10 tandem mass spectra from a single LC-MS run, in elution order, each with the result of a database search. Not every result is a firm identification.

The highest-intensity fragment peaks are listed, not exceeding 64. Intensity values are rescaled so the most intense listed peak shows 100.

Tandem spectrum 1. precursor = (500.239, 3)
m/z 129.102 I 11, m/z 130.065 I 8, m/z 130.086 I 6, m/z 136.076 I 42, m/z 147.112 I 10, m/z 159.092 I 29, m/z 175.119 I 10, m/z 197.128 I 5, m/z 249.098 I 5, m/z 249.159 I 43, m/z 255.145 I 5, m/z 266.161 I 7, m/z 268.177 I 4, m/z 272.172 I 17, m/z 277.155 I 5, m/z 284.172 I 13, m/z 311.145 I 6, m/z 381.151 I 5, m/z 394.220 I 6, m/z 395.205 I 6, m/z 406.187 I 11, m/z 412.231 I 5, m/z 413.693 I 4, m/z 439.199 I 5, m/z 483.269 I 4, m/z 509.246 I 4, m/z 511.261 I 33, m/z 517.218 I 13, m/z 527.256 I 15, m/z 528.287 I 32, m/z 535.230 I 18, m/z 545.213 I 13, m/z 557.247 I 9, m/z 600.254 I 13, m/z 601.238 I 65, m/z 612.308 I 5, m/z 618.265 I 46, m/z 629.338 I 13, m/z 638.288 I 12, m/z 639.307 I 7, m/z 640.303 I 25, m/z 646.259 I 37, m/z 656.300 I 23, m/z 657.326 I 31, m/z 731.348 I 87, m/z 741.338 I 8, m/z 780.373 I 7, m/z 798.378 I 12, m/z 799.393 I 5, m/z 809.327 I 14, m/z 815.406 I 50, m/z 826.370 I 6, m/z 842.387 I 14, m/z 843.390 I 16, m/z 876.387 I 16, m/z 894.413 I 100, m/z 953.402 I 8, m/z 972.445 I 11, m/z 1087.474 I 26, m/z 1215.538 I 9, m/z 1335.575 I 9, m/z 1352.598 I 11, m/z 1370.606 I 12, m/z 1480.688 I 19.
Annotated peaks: -
Leading candidate: none found

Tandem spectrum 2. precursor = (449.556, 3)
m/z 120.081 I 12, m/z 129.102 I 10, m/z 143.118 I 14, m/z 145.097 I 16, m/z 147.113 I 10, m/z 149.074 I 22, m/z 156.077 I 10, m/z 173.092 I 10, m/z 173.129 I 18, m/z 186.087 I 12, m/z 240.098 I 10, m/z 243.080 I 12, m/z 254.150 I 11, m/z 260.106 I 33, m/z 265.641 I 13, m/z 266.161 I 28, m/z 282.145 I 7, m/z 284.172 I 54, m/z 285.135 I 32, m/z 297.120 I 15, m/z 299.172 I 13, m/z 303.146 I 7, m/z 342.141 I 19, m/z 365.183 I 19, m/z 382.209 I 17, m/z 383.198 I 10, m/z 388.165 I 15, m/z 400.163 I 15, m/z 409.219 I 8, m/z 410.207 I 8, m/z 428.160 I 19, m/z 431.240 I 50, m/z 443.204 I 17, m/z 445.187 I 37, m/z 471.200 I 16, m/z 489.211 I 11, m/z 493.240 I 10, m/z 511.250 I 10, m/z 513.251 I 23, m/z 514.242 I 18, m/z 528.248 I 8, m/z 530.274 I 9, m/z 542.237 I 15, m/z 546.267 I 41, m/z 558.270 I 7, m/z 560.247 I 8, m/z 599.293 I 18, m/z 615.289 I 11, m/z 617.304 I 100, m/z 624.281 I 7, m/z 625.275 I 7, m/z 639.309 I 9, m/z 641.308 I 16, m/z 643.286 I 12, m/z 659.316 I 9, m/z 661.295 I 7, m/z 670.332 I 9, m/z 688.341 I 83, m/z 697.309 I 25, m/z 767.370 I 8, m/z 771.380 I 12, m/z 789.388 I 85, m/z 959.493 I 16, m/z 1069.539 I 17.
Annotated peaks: -
Leading candidate: unknown

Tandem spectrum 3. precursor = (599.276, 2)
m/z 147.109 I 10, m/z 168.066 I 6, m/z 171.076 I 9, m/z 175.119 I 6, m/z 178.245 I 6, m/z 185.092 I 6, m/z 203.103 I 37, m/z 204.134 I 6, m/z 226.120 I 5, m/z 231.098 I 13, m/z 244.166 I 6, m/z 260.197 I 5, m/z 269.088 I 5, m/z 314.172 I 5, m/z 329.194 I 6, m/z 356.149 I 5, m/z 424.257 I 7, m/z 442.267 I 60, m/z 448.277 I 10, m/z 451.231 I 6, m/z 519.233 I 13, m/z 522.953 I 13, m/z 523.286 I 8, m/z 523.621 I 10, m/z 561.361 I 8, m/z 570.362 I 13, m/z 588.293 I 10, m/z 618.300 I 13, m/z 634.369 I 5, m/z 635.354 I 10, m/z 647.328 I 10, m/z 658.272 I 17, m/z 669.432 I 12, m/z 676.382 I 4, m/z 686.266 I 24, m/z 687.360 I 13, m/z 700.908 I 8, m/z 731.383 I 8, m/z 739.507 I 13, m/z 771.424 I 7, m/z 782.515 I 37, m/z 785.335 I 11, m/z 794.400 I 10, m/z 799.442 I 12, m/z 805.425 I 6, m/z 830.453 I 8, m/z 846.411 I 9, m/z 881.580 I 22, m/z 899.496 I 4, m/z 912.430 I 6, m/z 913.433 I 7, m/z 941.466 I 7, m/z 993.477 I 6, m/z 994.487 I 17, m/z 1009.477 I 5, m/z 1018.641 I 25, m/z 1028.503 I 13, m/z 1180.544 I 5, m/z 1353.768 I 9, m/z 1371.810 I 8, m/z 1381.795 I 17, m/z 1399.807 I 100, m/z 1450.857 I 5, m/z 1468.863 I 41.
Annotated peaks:
- 175.119: y1 +R
- 676.382: y6
- 805.425: y7 +E
- 1009.477: y9 +GM(+15.99)
Leading candidate: GMGM(+15.99)EATVMVR
Match probability: 0.60
Other contenders: something else - 0.40

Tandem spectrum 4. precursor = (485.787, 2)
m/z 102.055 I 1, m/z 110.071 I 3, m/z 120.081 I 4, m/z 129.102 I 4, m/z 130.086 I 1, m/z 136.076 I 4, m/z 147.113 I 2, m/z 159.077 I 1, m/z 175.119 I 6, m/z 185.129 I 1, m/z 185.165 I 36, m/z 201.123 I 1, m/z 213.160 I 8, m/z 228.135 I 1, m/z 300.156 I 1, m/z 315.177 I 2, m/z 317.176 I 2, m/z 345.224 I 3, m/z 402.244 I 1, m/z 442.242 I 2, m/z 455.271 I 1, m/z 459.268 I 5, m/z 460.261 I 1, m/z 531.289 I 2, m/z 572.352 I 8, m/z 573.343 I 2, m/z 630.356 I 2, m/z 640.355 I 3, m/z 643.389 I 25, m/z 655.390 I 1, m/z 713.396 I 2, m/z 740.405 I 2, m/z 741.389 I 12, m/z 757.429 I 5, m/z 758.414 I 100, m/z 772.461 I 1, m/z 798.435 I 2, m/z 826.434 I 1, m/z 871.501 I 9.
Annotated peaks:
- 175.119: y1 +R
- 345.224: y3 +VA
- 402.244: y4 +G
- 630.356: y6 +LD
- 758.414: y7 +Q
- 871.501: y8 +L
- 213.160: b2 +VL
- 740.405: y7-H2O
- 741.389: y7-NH3
- 185.165: a2
- 228.135: GVA internal
Leading candidate: VLQLDGVAR
Match probability: 0.90
Theoretical neutral mass: 969.5607 Da; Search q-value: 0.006; From protein: RRM domain-containing protein (g.18440, A0A1B6ETC2); Position in protein: 406-414

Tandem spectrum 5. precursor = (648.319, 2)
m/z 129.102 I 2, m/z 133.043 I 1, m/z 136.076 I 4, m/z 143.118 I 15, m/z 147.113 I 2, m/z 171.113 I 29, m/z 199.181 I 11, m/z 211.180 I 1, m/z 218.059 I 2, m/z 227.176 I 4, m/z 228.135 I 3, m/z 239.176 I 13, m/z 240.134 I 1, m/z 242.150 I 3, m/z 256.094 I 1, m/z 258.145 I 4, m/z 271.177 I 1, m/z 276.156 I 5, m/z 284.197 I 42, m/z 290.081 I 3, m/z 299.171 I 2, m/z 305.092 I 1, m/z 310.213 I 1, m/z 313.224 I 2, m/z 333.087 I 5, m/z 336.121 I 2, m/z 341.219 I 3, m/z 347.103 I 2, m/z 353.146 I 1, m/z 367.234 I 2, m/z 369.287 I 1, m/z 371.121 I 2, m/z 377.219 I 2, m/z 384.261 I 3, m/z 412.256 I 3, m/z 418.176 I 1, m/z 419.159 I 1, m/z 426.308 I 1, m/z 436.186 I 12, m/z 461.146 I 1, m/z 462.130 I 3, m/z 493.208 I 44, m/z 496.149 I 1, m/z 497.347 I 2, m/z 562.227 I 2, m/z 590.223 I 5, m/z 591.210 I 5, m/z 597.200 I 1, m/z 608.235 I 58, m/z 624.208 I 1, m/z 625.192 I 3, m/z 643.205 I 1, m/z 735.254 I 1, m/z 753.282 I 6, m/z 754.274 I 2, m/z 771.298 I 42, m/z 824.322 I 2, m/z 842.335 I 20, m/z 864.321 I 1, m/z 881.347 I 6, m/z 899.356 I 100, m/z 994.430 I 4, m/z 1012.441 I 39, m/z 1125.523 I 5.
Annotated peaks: -
Leading candidate: unidentified

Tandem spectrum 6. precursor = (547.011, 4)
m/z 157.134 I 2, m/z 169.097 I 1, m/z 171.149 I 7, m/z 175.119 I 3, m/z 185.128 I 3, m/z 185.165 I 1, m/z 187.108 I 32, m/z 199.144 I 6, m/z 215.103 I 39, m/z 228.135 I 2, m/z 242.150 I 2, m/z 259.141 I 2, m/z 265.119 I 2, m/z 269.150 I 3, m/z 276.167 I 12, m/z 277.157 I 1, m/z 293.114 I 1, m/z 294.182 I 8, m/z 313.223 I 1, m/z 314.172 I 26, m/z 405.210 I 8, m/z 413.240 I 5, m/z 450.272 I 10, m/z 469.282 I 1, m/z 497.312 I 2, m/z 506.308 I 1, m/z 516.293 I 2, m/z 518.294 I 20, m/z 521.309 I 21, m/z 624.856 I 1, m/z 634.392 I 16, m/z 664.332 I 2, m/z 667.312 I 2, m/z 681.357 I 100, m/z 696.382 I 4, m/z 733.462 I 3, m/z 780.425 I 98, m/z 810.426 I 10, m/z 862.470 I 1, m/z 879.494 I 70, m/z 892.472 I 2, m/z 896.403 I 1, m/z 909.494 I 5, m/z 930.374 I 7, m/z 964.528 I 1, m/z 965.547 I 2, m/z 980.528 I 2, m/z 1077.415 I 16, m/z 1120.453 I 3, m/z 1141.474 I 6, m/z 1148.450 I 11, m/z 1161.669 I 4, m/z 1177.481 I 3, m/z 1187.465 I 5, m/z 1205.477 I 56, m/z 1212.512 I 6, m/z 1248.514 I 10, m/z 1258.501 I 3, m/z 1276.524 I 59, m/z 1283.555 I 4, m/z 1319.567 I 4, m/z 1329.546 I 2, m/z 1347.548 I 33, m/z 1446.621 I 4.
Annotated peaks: -
Leading candidate: no reliable match
Seems to contain ions of: DVVVYLETR, 2+, precursor 547.30. Ions: y1 175.119, b2 215.103, y2 276.167, b3 314.172, y3 405.210, b4 413.240, y4 518.294, y5 681.357, y6 780.425, y7 879.494

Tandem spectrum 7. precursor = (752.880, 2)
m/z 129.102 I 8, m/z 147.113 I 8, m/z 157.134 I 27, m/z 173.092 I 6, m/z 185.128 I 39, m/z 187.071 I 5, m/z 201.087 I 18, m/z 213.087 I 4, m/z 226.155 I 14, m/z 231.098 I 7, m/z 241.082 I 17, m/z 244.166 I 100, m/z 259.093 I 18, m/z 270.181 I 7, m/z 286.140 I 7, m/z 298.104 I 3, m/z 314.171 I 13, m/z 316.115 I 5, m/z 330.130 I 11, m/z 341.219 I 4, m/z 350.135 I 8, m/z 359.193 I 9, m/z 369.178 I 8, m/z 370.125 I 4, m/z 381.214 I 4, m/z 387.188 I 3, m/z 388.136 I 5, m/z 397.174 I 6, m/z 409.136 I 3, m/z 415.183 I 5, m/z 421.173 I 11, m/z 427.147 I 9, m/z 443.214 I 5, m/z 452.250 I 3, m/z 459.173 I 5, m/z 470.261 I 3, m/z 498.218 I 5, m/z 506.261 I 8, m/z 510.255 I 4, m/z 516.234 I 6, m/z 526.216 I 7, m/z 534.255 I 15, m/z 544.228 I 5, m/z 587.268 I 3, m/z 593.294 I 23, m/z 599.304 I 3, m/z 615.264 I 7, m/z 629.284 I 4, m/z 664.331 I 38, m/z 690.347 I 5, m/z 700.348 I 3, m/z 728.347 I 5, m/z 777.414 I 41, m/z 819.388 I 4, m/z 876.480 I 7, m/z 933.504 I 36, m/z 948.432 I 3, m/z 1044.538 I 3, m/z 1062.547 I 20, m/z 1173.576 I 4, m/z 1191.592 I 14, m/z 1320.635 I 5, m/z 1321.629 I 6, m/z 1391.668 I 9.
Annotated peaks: -
Leading candidate: no confident match

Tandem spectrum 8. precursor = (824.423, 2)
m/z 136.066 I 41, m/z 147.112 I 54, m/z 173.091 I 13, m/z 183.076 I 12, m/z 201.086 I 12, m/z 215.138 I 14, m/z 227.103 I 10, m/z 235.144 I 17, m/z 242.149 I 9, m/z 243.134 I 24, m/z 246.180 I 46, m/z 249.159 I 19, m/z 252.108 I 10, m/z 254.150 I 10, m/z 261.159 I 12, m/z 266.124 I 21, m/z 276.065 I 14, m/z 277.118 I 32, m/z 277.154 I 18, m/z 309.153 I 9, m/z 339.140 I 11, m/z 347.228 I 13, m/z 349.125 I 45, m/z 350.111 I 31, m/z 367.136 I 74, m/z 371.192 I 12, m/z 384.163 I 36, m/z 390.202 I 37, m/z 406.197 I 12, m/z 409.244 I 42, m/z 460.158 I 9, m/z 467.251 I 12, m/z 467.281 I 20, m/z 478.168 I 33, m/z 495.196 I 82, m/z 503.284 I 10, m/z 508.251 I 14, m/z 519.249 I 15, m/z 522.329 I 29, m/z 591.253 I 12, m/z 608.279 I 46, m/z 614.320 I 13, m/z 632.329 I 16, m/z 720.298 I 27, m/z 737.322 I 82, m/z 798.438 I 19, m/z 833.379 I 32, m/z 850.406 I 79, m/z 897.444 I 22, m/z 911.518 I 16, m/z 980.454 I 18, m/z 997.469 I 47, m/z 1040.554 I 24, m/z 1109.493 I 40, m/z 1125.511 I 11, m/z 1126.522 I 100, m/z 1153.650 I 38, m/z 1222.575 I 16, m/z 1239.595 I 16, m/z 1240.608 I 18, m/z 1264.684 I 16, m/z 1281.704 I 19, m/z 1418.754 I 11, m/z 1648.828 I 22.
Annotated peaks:
- 147.112: y1 +K
- 246.180: y2 +V
- 409.244: y3 +Y
- 522.329: y4 +L
- 798.438: y6 +FE
- 911.518: y7 +L
- 1040.554: y8 +E
- 1153.650: y9 +L
- 1281.704: y10 +Q
- 1418.754: y11 +H
- 367.136: b3 +DNH
- 495.196: b4 +Q
- 608.279: b5 +L
- 737.322: b6 +E
- 850.406: b7 +L
- 997.469: b8 +F
- 1126.522: b9 +E
- 1239.595: b10 +L
- 1264.684: y10-NH3
- 349.125: b3-H2O
- 350.111: b3-NH3
- 478.168: b4-NH3
- 591.253: b5-NH3
- 720.298: b6-NH3
- 833.379: b7-NH3
- 980.454: b8-NH3
- 1109.493: b9-NH3
- 1222.575: b10-NH3
- 339.140: a3
- 215.138: LE-CO internal
- 242.149: QL internal
- 243.134: LE internal
- 249.159: LY-CO internal
- 252.108: NH internal
- 261.159: LF internal
- 266.124: HQ internal
- 277.118: FE internal
- 277.154: LY internal
- 371.192: QLE internal
- 390.202: ELF internal
- 406.197: ELY internal
- 503.284: LELF internal
- 508.251: HQLE internal
- 1240.608: b10 iso1
Leading candidate: DNHQLELFELYVK
Match probability: 0.99
Theoretical neutral mass: 1646.8304 Da; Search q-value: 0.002

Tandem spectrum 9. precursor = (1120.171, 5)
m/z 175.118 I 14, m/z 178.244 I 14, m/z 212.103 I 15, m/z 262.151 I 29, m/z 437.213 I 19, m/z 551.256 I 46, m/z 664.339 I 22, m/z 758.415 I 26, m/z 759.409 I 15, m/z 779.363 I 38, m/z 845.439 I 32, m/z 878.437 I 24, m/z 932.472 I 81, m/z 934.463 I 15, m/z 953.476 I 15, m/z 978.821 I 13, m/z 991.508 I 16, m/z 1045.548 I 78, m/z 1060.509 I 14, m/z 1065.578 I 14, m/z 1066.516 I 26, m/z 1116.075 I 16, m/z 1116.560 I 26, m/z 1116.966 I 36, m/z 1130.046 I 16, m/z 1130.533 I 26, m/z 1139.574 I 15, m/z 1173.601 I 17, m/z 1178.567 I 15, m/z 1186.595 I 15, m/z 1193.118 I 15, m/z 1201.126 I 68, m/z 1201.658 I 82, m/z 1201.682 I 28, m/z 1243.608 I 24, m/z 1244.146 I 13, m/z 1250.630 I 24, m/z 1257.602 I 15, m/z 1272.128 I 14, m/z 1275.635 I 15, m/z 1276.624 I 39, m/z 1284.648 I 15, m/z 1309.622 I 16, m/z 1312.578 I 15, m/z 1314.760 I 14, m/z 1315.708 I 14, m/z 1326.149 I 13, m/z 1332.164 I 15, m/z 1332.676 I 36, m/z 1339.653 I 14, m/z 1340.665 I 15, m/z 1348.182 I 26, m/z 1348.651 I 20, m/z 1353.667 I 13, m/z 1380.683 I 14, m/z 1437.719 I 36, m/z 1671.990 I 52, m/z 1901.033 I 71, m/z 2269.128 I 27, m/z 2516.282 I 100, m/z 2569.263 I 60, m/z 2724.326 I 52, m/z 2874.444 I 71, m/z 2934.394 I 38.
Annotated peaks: -
Leading candidate: none found

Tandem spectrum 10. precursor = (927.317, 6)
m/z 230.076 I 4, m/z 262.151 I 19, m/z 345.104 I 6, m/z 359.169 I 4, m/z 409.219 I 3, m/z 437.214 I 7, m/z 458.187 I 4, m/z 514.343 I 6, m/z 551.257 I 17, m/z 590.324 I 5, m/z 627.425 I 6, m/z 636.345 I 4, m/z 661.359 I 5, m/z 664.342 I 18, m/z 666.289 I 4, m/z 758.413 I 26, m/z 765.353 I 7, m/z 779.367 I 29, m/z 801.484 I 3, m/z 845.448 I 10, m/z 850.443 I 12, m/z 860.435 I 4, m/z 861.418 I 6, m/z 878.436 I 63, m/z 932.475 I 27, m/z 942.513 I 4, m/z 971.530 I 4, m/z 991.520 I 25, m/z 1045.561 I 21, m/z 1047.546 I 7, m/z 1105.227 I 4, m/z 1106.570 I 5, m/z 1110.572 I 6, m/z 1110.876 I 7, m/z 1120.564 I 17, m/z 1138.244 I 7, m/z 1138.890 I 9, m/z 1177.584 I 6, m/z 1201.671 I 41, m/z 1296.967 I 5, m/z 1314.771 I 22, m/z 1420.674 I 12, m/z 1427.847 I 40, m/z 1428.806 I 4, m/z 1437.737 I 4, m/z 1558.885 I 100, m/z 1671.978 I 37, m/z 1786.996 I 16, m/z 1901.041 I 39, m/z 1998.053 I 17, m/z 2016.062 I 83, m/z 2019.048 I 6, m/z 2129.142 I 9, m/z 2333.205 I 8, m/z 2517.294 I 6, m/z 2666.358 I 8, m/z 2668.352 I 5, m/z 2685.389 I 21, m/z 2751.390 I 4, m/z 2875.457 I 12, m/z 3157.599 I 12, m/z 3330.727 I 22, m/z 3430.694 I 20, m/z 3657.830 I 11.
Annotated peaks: -
Leading candidate: no reliable match

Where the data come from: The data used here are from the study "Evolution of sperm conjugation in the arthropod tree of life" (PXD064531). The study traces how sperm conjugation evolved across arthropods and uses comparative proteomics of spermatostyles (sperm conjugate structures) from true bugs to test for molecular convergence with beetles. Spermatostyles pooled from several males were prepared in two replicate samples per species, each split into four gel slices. Sample conditions: organism: Cuerna striata; material: spermatostyles (pooled from several males); extract: SDS-PAGE gel slice, in-gel tryptic digest; fraction: gel slice 3. Cleavage enzyme: trypsin. Note that the instrument was Orbitrap Fusion Lumos.